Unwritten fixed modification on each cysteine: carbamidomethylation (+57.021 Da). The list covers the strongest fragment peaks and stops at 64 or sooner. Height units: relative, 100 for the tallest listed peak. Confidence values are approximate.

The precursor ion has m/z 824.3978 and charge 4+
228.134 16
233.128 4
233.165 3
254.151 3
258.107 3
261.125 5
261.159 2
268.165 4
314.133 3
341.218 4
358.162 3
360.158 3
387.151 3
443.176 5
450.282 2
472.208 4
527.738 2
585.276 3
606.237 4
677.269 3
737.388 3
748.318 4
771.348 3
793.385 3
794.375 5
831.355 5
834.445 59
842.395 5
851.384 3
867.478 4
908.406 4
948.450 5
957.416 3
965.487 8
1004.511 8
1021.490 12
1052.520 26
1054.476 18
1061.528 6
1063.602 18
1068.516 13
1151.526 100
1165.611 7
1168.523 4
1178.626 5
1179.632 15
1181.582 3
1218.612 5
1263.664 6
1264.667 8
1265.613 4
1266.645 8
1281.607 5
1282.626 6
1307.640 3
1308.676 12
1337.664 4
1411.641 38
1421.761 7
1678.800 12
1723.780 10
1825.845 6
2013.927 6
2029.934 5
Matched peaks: y3 +FKR (450.282), y6 +SAE (737.388), y7 +P (834.445), y8 +M (965.487), y9 +S (1052.520), y10 +I (1165.611), y11 +T (1266.645), y12 +A (1337.664), y18 (2013.927), b2 +LM(+15.99) (261.125), b10 (1168.523), b11 +I (1281.607), b15 (1723.780), y8-NH3 (948.450), y15-NH3 2+ (842.395), a2 (233.128), internal-QE (258.107), internal-GIP (268.165), internal-PDT (314.133), internal-PDTE (443.176), internal-PDTEY (606.237)
First choice: LM(+15.99)DIDQEHLGIPDTEYAATISMPSAEFKR (90%)
Theoretical neutral mass: 3293.5584 Da | Mass error: +1.1 ppm | Matched intensity: 31% | Cleavages seen: 12 of 28 | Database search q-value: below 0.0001 | Source protein: DNA sliding clamp PCNA (SMACR_04881, A0A8S8ZZH9) | Residues: 118-146 | Organism: Sordaria macrospora | Observed mass: 3293.562 Da | Residues the ladder does not order: L1-M2, D3-G10, P12-E15, Y16-A17, S24-E26, F27-R29
Likely co-fragmented peptide: LNLEDPVTIEYITK, charge 2, m/z 824.44; its peaks: b2 (228.134), b3 (341.218), y7 (867.478), y9 (1063.602), y10 (1178.626)

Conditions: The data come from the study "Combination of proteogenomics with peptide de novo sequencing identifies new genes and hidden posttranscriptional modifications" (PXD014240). The sample under study is from Sordaria macrospora. Sample details: strain: R19027 (wild type); genotype: wild type; genome: PRJNA391581; material: mycelium; time: 7 days; medium: BMM liquid medium; method: trypsin digestion, pH 8. The proteins had been digested by trypsin.